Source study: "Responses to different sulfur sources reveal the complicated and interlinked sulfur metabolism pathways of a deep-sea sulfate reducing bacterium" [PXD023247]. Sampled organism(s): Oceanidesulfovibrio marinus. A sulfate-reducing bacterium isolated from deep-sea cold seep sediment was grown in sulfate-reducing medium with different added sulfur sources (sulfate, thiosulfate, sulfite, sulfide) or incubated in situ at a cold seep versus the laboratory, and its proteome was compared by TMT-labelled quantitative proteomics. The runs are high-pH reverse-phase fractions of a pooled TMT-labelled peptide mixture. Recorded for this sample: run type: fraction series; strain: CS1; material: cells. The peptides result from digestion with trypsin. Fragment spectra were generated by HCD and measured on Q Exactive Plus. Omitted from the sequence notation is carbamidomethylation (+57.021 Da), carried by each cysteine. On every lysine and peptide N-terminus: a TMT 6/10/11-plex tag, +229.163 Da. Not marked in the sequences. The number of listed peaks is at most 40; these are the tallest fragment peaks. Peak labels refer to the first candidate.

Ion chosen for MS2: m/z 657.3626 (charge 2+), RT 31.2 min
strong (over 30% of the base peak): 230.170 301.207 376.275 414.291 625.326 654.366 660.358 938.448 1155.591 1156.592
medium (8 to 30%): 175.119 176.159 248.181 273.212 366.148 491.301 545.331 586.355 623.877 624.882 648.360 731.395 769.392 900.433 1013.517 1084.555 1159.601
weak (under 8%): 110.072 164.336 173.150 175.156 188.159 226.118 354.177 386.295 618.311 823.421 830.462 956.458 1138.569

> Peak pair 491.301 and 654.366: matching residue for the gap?
Taking the difference yields 163.065, in agreement with tyrosine (Y), residue mass 163.063.

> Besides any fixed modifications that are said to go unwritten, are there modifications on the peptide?
No modifications to list.

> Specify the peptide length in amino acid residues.
Residues: 7.

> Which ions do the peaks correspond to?
y1+ 376.275, y2+ 491.301, y3+ 654.366, y4+ 769.392, y5+ 900.433, y6+ 1013.517, b1+ 301.207, b2+ 414.291, b3+ 545.331, b4+ 660.358, b5+ 823.421, b6+ 938.448, a1+ 273.212, a2+ 386.295, precursor-H2O++ 648.360, tag ion 230.170

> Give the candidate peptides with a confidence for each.
  ALMDYDK - 99%